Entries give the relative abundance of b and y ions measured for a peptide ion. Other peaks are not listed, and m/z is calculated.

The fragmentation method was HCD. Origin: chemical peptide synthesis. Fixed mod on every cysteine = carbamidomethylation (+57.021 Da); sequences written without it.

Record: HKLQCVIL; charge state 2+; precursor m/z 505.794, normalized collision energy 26
132.102	6	y1
245.186	32	y2
266.161	4	b2
334.171	7	b5++
379.245	4	b3
383.705	100	b6++
440.247	73	b7++
504.285	2	y4
507.304	7	b4
667.334	5	b5
766.403	42	b6
873.523	2	y7
879.487	6	b7

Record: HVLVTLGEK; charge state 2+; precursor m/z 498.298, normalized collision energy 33
147.113	51	y1
237.135	81	b2
276.155	5	y2
332.213	25	b6++
333.177	23	y3
350.219	16	b3
446.261	18	y4
547.309	37	y5
550.335	7	b5
646.377	19	y6
720.440	6	b7
759.461	100	y7
858.529	44	y8

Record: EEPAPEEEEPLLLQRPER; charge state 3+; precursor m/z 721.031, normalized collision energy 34
175.119	9	y1
259.092	12	b2
356.145	9	b3
399.733	1	y6++
401.214	4	y3
427.182	1	b4
456.275	1	y7++
512.817	1	y8++
524.235	1	b5
561.343	25	y9++
625.864	13	y10++
685.374	1	y5
690.386	15	y11++
754.907	37	y12++
782.320	1	b7
798.458	1	y6
819.428	27	y13++
867.955	100	y14++
903.473	13	y15++
911.542	1	y7
952.000	31	y16++
1121.679	4	y9
1379.764	1	y11

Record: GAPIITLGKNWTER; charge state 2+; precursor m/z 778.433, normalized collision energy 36
129.066	1	b2
175.119	18	y1
226.119	38	b3
304.162	4	y2
339.203	21	b4
405.209	7	y3
445.728	3	y7++
452.287	5	b5
502.270	5	y8++
552.793	8	y9++
553.334	4	b6
591.289	8	y4
609.336	14	y10++
665.878	3	y11++
705.331	17	y5
714.404	17	y12++
833.426	13	y6
890.448	83	y7
1003.532	47	y8
1104.580	100	y9
1217.664	55	y10
1330.748	10	y11
1427.801	2	y12

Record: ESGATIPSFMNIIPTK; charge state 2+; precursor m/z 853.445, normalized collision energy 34
147.113	16	y1
217.082	7	b2
248.160	8	y2
274.103	17	b3
345.140	9	b4
345.213	66	y3
446.188	15	b5
458.297	27	y4
559.272	3	b6
574.313	6	y10++
685.424	7	y6
816.465	5	y7
963.533	3	y8
1050.565	7	y9
1147.618	100	y10
1260.702	10	y11
1361.750	7	y12

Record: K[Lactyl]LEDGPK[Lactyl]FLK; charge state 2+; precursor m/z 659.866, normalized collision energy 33
147.113	13	y1
260.197	10	y2
314.207	26	b2
352.721	1	y5++
407.265	19	y3
443.250	18	b3
503.266	1	y8++
558.277	5	b4
607.381	3	y4
615.298	1	b5
704.434	14	y5
712.351	3	b6
761.456	56	y6
876.483	38	y7
912.467	3	b7
1005.525	100	y8
1059.536	1	b8
1118.609	40	y9

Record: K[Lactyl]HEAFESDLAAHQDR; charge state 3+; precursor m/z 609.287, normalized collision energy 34
175.119	41	y1
278.135	45	y4++
290.146	11	y2
313.654	28	y5++
338.182	95	b2
343.169	3	b5++
349.172	26	y6++
405.714	23	y7++
407.690	11	b6++
418.204	43	y3
451.206	4	b7++
463.228	3	y8++
467.225	29	b3
506.744	9	y9++
508.720	13	b8++
538.262	27	b4
555.263	81	y4
571.265	4	y10++
600.780	3	b10++
626.300	100	y5
636.299	3	b11++
644.799	11	y11++
680.318	19	y12++
685.330	32	b5
697.338	98	y6
744.839	14	y13++
810.422	29	y7
813.369	6	y14++
814.373	23	b6
901.405	6	b7
925.449	19	y8
1012.481	26	y9
1016.432	85	b8
1129.516	12	b9
1141.523	15	y10
1200.553	8	b10
1271.590	7	b11
1288.592	5	y11
1359.629	3	y12

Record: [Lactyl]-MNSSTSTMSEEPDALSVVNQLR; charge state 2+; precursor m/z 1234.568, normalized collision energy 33
175.119	21	y1
288.203	14	y2
530.305	25	y4
629.373	30	y5
728.441	12	y6
815.473	33	y7
844.420	37	y15++
928.557	21	y8
999.595	21	y9
1211.674	100	y11
1340.717	34	y12
1469.759	23	y13
1556.792	36	y14
1687.832	19	y15
1788.880	13	y16

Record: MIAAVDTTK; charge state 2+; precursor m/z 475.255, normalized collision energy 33
147.113	10	y1
245.132	23	b2
248.160	13	y2
316.169	5	b3
349.208	25	y3
464.235	24	y4
563.304	18	y5
634.341	24	y6
705.378	100	y7
818.462	14	y8

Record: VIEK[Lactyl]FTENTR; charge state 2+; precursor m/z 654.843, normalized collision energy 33
175.119	23	y1
213.160	33	b2
276.167	10	y2
342.202	4	b3
390.210	15	y3
484.246	5	y7++
519.252	18	y4
542.318	5	b4
620.300	49	y5
767.368	89	y6
967.484	53	y7
1096.527	100	y8
1209.611	5	y9

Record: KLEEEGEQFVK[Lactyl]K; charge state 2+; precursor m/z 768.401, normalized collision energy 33
147.113	38	y1
242.186	11	b2
347.229	100	y2
371.229	12	b3
446.297	24	y3
472.222	5	b8++
500.271	6	b4
593.366	23	y4
629.314	9	b5
686.336	4	b6
721.424	11	y5
815.378	14	b7
850.467	5	y6
907.488	27	y7
943.437	25	b8
1090.505	33	b9
1165.573	24	y9
1189.573	39	b10
1294.616	54	y10
1389.690	13	b11
1407.700	30	y11

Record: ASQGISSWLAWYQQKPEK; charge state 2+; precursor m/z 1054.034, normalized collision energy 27
344.156	33	b4
373.208	95	y3
457.241	25	b5
501.303	14	y4
629.362	8	y5
757.420	13	y6
817.384	7	b8
825.917	28	y13++
882.459	9	y14++
910.970	34	y15++
920.484	66	y7
930.468	23	b9
974.999	36	y16++
1001.505	24	b10
1018.515	11	y17++
1106.563	71	y8
1177.600	100	y9
1290.684	69	y10
1476.763	43	y11
1563.795	30	y12
1650.828	83	y13

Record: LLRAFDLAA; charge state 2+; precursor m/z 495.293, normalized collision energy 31
161.092	33	y2
227.175	1	b2
358.708	15	b6++
383.277	3	b3
415.250	7	b7++
454.314	3	b4
601.382	4	b5
716.409	100	b6
763.410	3	y7
829.493	89	b7
900.530	16	b8